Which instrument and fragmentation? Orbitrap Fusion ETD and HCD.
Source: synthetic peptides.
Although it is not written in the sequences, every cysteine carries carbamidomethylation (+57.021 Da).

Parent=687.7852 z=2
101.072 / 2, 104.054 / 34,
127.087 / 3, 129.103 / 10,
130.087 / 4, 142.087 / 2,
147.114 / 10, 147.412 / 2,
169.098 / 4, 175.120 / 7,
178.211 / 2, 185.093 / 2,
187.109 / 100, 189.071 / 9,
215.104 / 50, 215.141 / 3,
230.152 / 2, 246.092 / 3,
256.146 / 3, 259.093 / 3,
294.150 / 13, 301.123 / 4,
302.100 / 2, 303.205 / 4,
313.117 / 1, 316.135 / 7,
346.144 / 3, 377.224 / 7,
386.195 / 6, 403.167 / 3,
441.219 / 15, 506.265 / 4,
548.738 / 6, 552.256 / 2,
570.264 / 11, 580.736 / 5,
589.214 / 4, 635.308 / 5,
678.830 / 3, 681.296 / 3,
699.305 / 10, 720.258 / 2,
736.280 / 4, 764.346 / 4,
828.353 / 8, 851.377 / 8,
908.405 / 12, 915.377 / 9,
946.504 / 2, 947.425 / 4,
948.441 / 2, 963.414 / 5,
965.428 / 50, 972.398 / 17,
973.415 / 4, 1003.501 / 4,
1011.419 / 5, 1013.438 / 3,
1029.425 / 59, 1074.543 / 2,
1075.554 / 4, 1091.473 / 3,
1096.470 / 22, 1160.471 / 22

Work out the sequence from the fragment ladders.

For precursor m/z 687.7852 and charge 2+: neutral mass 1373.556 Da.

y ladder (C-terminus first), start = water + proton (19.018):
y1 147.114: +128.096 = K
y2 294.150: +147.036 = M(+15.99)
y3 441.219: +147.069 = F
y4 570.264: +129.045 = E
y5 699.305: +129.041 = E
y6 828.353: +129.048 = E
y7 915.377: +87.024 = S
y8 972.398: +57.021 = G
y9 1029.425: +57.027 = G
y10 1160.471: +131.046 = M
The whole peptide (MH+) lies 214.09 above the last y ion, matching tentatively D + V, order unknown

Series: b; read from: N-terminus; start: a proton (1.007):
b2 215.104: +214.097 = tentatively D + V, order unknown
b3 346.144: +131.040 = M
b4 403.167: +57.023 = G

That gives [gap 214.097]MGGSEEEFM[+15.9949]K; these steps do not settle the rest.

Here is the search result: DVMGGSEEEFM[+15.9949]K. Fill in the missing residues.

The gap of 214.097 is DV, calculated 214.095.
Its calculated mass is 1373.548 Da, and the precursor gives 1373.556.

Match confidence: 99%
Marked peaks:
immonium M	104.054
y1-H2O	129.103
y1-NH3	130.087
y1	147.114
a2	187.109
int(MG)	189.071
b2	215.104
y2-CH4SO	230.152
int(MGG)	246.092
int(EE)	259.093
y2	294.150
b3	346.144
y3-CH4SO	377.224
b4	403.167
y3	441.219
y4-CH4SO	506.265
y10-CH4SO++	548.738
y4-H2O	552.256
y4	570.264
y10++	580.736
y5-CH4SO	635.308
y5-H2O	681.296
y5	699.305
y6-CH4SO	764.346
y6	828.353
y7-CH4SO	851.377
y8-CH4SO	908.405
y7	915.377
y9-CH4SO	965.428
y8	972.398
y8 iso1	973.415
y9-H2O	1011.419
y9	1029.425
y10-CH4SO	1096.470
y10	1160.471